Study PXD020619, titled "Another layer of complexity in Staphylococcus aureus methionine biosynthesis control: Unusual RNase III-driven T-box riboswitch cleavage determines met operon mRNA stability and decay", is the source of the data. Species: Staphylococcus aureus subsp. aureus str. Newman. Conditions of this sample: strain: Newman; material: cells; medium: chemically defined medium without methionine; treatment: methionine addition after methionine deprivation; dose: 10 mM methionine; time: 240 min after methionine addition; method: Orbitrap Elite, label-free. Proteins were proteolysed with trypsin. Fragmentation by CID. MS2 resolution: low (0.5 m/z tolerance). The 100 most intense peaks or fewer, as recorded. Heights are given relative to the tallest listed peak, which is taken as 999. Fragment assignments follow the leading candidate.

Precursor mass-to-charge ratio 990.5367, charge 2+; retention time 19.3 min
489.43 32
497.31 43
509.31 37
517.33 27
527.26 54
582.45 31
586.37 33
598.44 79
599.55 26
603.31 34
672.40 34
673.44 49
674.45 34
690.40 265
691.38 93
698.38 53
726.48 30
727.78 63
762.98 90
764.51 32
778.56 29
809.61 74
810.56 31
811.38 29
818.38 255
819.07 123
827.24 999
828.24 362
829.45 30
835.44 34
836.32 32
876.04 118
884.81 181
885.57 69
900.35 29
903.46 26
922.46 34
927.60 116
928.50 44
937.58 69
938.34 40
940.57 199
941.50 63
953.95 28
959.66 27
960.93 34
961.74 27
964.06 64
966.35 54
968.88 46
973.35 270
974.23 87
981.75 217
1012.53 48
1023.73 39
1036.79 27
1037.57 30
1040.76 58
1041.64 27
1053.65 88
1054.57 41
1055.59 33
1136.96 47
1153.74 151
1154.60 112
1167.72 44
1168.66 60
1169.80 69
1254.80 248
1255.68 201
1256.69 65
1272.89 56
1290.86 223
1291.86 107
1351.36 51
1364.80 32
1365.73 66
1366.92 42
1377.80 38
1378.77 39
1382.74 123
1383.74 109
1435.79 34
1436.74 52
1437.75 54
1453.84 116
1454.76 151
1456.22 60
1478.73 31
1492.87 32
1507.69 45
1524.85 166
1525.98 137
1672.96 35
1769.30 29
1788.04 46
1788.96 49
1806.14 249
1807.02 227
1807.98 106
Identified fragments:
| m/z | ion |
|---|---|
| 489.43 | y4 |
| 509.31 | b5-18 |
| 586.37 | y5-17 |
| 598.44 | b6 |
| 599.55 | b6 M+1 |
| 603.31 | y5 |
| 672.40 | y6-18 |
| 673.44 | y6-17 |
| 690.40 | y6 |
| 691.38 | y6 M+1 |
| 726.48 | b7 |
| 762.98 | y14^2+ |
| 827.24 | y15^2+ |
| 884.81 | y16^2+ |
| 922.46 | y8-18 |
| 927.60 | b9 |
| 928.50 | b9 M+1 |
| 940.57 | y8 |
| 941.50 | y8 M+1 |
| 981.75 | parent-18^2+ |
| 1040.76 | b10 |
| 1041.64 | b10 M+1 |
| 1053.65 | y9 |
| 1054.57 | y9 M+1 |
| 1153.74 | b11 |
| 1154.60 | b11 M+1 |
| 1167.72 | y10 |
| 1254.80 | y11 |
| 1255.68 | y11 M+1 |
| 1290.86 | b12 |
| 1291.86 | b12 M+1 |
| 1364.80 | y12-18 |
| 1365.73 | y12-17 |
| 1366.92 | y12-17 M+1 |
| 1377.80 | b13 |
| 1378.77 | b13 M+1 |
| 1382.74 | y12 |
| 1383.74 | y12 M+1 |
| 1435.79 | y13-18 |
| 1453.84 | y13 |
| 1524.85 | y14 |
| 1525.98 | y14 M+1 |
| 1672.96 | b16-18 |
| 1788.04 | b17-18 |
| 1806.14 | b17 |
| 1807.02 | b17 M+1 |
Putative IDs:
1. LVDKAAQSNLIHSNKADR, probability 99%
PTMs: none
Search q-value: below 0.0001
Source protein: Small ribosomal subunit protein bS20 (rpsT, A6QHC8)
Position in protein: 56-73
Taxon: Staphylococcus aureus
Residues the ladder does not order: L1-V2, K15-D17